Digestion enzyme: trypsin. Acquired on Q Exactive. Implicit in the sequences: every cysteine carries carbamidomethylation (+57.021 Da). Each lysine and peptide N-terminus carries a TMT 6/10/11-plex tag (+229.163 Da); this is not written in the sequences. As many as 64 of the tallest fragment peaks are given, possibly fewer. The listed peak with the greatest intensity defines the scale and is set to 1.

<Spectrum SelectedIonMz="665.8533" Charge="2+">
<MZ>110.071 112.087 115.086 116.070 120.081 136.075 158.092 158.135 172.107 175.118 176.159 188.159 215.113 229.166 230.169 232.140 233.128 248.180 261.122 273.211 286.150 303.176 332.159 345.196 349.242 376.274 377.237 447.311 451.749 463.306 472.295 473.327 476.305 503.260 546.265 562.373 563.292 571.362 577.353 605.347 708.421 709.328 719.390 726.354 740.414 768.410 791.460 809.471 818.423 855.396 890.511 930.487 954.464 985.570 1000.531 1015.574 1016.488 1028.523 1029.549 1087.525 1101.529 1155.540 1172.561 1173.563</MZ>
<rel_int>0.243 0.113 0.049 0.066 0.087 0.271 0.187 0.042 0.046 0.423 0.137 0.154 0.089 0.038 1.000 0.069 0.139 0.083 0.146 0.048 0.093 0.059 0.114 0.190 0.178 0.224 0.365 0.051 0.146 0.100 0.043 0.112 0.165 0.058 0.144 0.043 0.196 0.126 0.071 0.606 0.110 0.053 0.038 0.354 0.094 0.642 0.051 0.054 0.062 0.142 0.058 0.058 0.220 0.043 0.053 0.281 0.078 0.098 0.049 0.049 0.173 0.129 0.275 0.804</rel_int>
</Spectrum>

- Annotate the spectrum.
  {"immonium R-NH3": 112.087, "immonium F": 120.081, "immonium Y": 136.075, "y1-NH3": 158.092, "y1": 175.118, "y2-NH3": 215.113, "whole tag": 230.169, "y2": 232.140, "internal YP-CO": 233.128, "internal YP": 261.122, "y3-NH3": 286.150, "y3": 303.176, "internal PYA": 332.159, "a1": 349.242, "b1": 377.237, "b2": 476.305, "y5-NH3": 546.265, "y5": 563.292, "a3": 577.353, "b3": 605.347, "y6-NH3": 709.328, "y6": 726.354, "a4": 740.414, "b4": 768.410, "y7": 855.396, "y8": 954.464, "a6": 1000.531, "b6": 1028.523}

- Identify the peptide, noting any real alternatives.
  * FVEYPYAGR: 99%

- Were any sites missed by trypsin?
  Count: 0.